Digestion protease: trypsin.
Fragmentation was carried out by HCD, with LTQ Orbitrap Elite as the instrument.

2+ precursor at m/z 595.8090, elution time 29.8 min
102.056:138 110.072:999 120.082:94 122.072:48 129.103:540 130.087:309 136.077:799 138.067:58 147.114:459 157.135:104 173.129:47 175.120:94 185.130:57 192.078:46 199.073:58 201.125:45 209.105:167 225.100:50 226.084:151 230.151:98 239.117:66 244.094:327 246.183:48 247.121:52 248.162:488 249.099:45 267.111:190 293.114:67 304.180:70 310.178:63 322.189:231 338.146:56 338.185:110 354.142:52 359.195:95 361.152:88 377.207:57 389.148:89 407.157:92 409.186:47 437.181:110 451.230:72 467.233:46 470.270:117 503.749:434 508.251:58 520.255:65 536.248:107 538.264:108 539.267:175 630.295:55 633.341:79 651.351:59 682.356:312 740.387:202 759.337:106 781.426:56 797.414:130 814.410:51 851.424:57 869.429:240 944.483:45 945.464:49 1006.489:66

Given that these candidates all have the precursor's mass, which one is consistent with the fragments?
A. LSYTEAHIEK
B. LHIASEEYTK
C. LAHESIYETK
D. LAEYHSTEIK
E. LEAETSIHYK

The answer is LAHESIYETK, option C.

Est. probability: 0.99
Assignments:
Imm-E 102.06
Imm-H 110.07
y1-H2O+ 129.10
y1-NH3+ 130.09
Imm-Y 136.08
y1+ 147.11
a2+ 157.14
SI-CO internal 173.13
b2+ 185.13
SI internal 201.13
AH internal 209.11
y2-H2O+ 230.15
HE-CO internal 239.12
y2+ 248.16
HE-H2O internal 249.10
HE internal 267.11
YE internal 293.11
b3-H2O+ 304.18
b3+ 322.19
AHE internal 338.15
HES internal 354.14
y3-H2O+ 359.20
y3+ 377.21
b4+ 451.23
y8++ 503.75
b5-H2O+ 520.26
b5+ 538.26
y9++ 539.27
b6-H2O+ 633.34
b6+ 651.35
y6+ 740.39
b7+ 814.41
y7-H2O+ 851.42
y7+ 869.43
y8+ 1006.49